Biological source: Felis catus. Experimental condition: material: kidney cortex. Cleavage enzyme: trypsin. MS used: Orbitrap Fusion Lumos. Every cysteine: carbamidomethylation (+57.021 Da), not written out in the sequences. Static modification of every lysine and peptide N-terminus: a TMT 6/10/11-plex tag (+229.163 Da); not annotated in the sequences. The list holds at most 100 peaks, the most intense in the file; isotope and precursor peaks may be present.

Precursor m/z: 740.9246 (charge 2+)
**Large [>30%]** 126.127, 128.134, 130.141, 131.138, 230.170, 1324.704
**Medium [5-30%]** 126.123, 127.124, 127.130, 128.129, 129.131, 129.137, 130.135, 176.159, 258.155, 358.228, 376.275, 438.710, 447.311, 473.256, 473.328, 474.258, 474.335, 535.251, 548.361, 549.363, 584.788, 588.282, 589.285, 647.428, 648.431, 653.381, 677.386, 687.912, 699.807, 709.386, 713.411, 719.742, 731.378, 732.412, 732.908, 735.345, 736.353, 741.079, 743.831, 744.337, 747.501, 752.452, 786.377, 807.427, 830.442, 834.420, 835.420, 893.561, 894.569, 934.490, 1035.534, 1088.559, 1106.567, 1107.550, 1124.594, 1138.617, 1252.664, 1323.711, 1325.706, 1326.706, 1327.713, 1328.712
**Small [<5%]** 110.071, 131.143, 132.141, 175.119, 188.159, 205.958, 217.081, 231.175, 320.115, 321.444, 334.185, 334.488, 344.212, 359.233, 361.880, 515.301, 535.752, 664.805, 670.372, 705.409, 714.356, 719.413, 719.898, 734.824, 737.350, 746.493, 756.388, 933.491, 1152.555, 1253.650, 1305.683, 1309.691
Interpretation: NEDFVVTAK (firm, 99%)
Modified residues: only the fixed ones
Formula: C61[13C]8H111N13[15N]2O20
Calculated mass: 1479.8339 Da
Mass error: +0.5 ppm
Explained intensity: 55%
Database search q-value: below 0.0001
Organism: Felis catus
Observed mass: 1479.835 Da
Residues the ladder does not order: none
Marked peaks:
y(1) +K: 376.275
y(2) +A: 447.311
y(3) +T: 548.361
y(4) +V: 647.428
y(5) +V: 746.493
y(6) +F: 893.561
b(1) +N: 344.212
b(2) +E: 473.256
b(3) +D: 588.282
b(4) +F: 735.345
b(5) +V: 834.420
b(6) +V: 933.491
b(8)-NH3: 1088.559
p-NH3^2: 732.412
intact tag: 230.170
reporter: 126.123
reporter: 126.127
reporter: 127.124
reporter: 127.130
reporter: 128.129
reporter: 128.134
reporter: 129.131
reporter: 129.137
reporter: 130.135
reporter: 130.141
reporter: 131.138
reporter: 131.143
reporter iso1: 132.141
intact tag iso1: 231.175
b(2) iso1: 474.258
y(3) iso1: 549.363
b(3) iso1: 589.285
b(4) iso1: 736.353
b(4) iso2: 737.350
Further peaks fit a co-eluting peptide: DGLTDVYNK/2 at m/z 741.91, with b(3) 515.301, y(3) 653.381, b(5) 731.378, y(4) 752.452, b(6) 830.442, b(8) 1107.550